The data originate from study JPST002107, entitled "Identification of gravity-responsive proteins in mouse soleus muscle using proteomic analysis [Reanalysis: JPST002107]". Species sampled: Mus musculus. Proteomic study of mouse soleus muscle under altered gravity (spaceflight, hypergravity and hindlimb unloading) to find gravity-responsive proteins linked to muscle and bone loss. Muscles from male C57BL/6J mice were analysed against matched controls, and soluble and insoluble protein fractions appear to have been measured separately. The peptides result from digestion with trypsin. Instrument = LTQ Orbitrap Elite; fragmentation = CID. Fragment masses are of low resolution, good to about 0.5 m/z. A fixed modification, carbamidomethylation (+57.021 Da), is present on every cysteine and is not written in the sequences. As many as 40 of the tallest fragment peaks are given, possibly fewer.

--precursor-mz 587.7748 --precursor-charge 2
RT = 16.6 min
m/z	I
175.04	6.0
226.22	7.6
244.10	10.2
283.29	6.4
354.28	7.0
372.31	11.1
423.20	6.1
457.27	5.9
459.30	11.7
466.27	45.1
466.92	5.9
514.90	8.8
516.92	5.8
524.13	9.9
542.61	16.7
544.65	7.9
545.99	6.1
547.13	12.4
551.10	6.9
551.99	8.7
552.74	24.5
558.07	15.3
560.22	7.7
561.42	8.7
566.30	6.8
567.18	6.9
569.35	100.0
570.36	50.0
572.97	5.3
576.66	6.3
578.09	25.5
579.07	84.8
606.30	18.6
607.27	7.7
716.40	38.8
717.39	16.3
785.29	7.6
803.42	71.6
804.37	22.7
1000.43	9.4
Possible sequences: {"AGDKSFPCHR": 0.99}
Modified residues: only the fixed ones
Theoretical neutral mass: 1173.5349 Da
Precursor error: +0.1 ppm
Bond coverage: 7 of 9
Organism: Mus musculus
Neutral mass: 1173.535 Da
Stretches of unproven order: P7-H9
Peak assignments:
| m/z | ion |
|---|---|
| 569.35 | y4+ |
| 579.07 | prec-H2O++ |
| 803.42 | y6+ |
| 570.36 | y4+ iso1 |
| 466.27 | y7++ |
| 716.40 | y5+ |
| 552.74 | y9++ |
| 804.37 | y6+ iso1 |
| 606.30 | b6+ |
| 717.39 | y5+ iso1 |
| 459.30 | b5+ |
| 372.31 | b4+ |
| 244.10 | b3+ |
| 524.13 | y8++ |
| 1000.43 | b9+ |
| 514.90 | y8-H2O++ |
| 607.27 | b6+ iso1 |
| 226.22 | b3-H2O+ |
| 785.29 | y6-H2O+ |
| 354.28 | b4-H2O+ |
| 175.04 | y1+ |
| 457.27 | y7-H2O++ |